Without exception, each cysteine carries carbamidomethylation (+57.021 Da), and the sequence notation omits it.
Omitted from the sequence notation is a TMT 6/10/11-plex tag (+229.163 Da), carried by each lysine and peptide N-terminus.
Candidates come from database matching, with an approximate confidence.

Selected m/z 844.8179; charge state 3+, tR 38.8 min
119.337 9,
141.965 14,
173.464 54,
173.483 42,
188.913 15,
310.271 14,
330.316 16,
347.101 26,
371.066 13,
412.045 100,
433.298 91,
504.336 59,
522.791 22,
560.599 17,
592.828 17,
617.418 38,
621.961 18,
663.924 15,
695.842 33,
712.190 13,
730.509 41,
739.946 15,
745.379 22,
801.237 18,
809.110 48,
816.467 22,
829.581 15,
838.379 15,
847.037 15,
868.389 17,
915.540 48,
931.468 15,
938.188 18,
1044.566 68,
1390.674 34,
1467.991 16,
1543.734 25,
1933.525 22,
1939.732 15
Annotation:
- y2 +GK, 433.298
- y3 +A, 504.336
- y4 +L, 617.418
- y5 +L, 730.509
- y6 +V, 829.581
- b6, 816.467
- b7 +V, 915.540
- b8 +E, 1044.566
- b11 +CAD, 1390.674
- int. CAD, 347.101
Peptide call: VASLTDVECADVLTVLLAGK
Probability: 0.90
Runners-up: none close
PTMs: only the fixed ones
Monoisotopic mass: 2531.4286 Da
Measured neutral mass: 2531.432 Da

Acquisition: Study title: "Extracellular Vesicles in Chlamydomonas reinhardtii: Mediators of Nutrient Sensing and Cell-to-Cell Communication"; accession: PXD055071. The sample material stems from Chlamydomonas reinhardtii. Recorded for this sample: material: extracellular vesicles from culture medium. Proteins were proteolysed with trypsin. MS instrument: Orbitrap Fusion | fragmentation: HCD.